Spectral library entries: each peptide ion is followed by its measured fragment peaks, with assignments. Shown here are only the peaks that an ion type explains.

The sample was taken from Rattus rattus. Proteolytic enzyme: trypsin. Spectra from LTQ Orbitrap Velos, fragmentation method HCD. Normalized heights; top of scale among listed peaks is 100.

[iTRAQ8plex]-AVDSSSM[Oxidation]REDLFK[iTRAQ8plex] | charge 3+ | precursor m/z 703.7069
peak(102.0554, 8) (E immonium)
peak(112.0869, 9) (R-17 immonium)
peak(305.2092, 23) (intact tag)
peak(348.2523, 12) (a1)
peak(376.2473, 100) (b1)
peak(447.3195, 13) (a2)
peak(451.3154, 33) (y1)
peak(475.3162, 23) (b2)
peak(590.3432, 46) (b3)
peak(598.3859, 18) (y2)
peak(677.3722, 12) (b4)
peak(711.4650, 13) (y3)
peak(764.4083, 5) (b5)
peak(833.4316, 7) (b6-18)
Posterior probability: 99%

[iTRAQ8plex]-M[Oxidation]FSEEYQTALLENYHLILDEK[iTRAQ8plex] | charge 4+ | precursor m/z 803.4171
peak(101.0710, 9) (Q immonium)
peak(102.0549, 13) (E immonium)
peak(110.0714, 22) (H immonium)
peak(136.0757, 100) (Y immonium)
peak(173.0923, 6) (int. TA)
peak(212.1027, 15) (int. QT-18)
peak(230.1141, 5) (int. QT)
peak(243.1342, 6) (int. LE)
peak(251.1504, 9) (int. HL)
peak(259.0920, 5) (int. EE)
peak(292.1290, 14) (int. YQ)
peak(305.2100, 9) (intact tag)
peak(357.1771, 6) (int. LEN)
peak(415.1739, 7) (int. NYH)
peak(451.3146, 26) (y1)
peak(452.2441, 43) (b1)
peak(544.2130, 6) (int. ENYH)
peak(562.3488, 8) (y2-18)
peak(580.3572, 30) (y2)
peak(586.3503, 5) (y7(2+))
peak(599.3111, 19) (b2)
peak(686.3459, 11) (b3)
peak(695.3857, 21) (y3)
peak(751.3885, 11) (b4-64)
peak(797.3829, 5) (b4-18)
peak(808.4686, 28) (y4)
peak(815.3864, 26) (b4)
peak(845.9681, 7) (y11(2+))
peak(880.4342, 23) (b5-64)
peak(916.4352, 8) (a5)
peak(921.5532, 31) (y5)
peak(944.4306, 77) (b5)
peak(1034.6396, 18) (y6)
peak(1043.5022, 6) (b6-64)
peak(1107.4935, 18) (b6)
peak(1171.7007, 9) (y7)
peak(1202.0963, 6) (b17(2+))
Posterior probability: 99%

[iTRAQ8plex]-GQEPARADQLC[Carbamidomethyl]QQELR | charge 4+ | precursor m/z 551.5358
peak(101.0711, 11) (Q immonium)
peak(102.0552, 11) (E immonium)
peak(133.0432, 28) (C(cam) immonium)
peak(158.0926, 7) (y1-17)
peak(175.1192, 28) (y1)
peak(271.1766, 6) (y2-17)
peak(288.2033, 30) (y2)
peak(289.0968, 6) (int. C[Carbamidomethyl]Q)
peak(305.2099, 4) (intact tag)
peak(362.2317, 23) (b1)
peak(417.2466, 17) (y3)
peak(462.2945, 7) (a2)
peak(490.2902, 25) (b2)
peak(511.2639, 16) (int. PARAD)
peak(527.2961, 5) (y4-18)
peak(528.2812, 10) (y4-17)
peak(545.3042, 26) (y4)
peak(556.7866, 4) (b8-17(2+))
peak(565.2979, 100) (b8(2+))
peak(591.3420, 4) (a3)
peak(619.3321, 18) (b3)
peak(620.8157, 6) (b9-17(2+))
peak(629.3270, 90) (b9(2+))
peak(639.3207, 16) (int. PARADQ)
peak(655.3520, 12) (y5-18)
peak(656.3389, 19) (y5-17)
peak(673.3630, 41) (y5)
peak(685.8689, 16) (b10(2+))
peak(765.8881, 4) (b11(2+))
peak(784.3868, 4) (y13-17(2+))
peak(792.8985, 12) (y13(2+))
peak(816.3685, 6) (y6-17)
peak(833.3941, 29) (y6)
Posterior probability: 99%